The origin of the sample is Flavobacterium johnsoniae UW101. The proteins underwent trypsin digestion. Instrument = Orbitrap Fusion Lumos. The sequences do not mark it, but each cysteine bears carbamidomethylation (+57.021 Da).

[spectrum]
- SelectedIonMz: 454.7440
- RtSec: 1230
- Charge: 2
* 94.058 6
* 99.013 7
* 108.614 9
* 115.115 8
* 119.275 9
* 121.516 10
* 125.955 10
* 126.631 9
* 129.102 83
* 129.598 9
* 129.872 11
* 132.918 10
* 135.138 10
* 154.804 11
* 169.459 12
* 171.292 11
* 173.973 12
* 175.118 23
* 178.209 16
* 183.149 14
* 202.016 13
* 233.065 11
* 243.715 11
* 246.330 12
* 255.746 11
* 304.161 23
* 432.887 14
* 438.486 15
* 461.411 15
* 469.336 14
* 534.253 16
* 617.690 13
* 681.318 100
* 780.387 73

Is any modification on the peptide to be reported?
None.

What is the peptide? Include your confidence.
KVFTEER - very high, 99%

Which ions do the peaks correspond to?
y_1 at 175.118; y_2 at 304.161; y_4 at 534.253; y_5 at 681.318; y_6 at 780.387

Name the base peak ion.
The peak at m/z 681.318 is y_5: the last 5 residues (FTEER), charge 1+.

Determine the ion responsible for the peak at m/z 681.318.
m/z: 681.318 | Ion: y_5 | Description: the last 5 residues (FTEER), charge 1+

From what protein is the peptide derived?
Histidyl-tRNA synthetase (Fjoh_3479, A5FE74), residues 122 to 128.